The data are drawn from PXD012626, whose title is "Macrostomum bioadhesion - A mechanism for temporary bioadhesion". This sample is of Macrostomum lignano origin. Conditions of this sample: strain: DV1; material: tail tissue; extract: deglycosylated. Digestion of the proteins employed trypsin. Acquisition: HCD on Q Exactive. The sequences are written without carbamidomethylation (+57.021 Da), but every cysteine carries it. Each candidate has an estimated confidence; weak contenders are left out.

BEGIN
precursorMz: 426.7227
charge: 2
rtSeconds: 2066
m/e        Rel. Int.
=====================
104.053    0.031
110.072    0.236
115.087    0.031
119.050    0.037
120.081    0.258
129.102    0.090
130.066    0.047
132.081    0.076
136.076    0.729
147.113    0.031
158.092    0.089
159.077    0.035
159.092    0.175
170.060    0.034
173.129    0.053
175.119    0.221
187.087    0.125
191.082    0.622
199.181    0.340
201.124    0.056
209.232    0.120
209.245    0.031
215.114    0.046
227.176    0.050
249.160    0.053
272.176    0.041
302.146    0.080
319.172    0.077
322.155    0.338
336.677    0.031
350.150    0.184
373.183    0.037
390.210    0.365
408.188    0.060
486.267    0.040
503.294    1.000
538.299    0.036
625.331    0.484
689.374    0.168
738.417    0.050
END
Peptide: YWLASGR
Chance of being right: 0.99
Alternatives: n/a
Monoisotopic mass: 851.4290 Da | Precursor mass error: +2.2 ppm | Explained intensity: 55% | Precursor neutral mass: 851.431 Da
Peak labels: 136.076 (immonium Y); 158.092 (y1-NH3); 159.077 (internal-AS); 159.092 (immonium W); 175.119 (y1); 215.114 (y2-NH3); 302.146 (y3-NH3); 319.172 (y3); 322.155 (a2); 336.677 (y6-NH3 2+); 350.150 (b2); 373.183 (y4-NH3); 390.210 (y4); 486.267 (y5-NH3); 503.294 (y5); 689.374 (y6)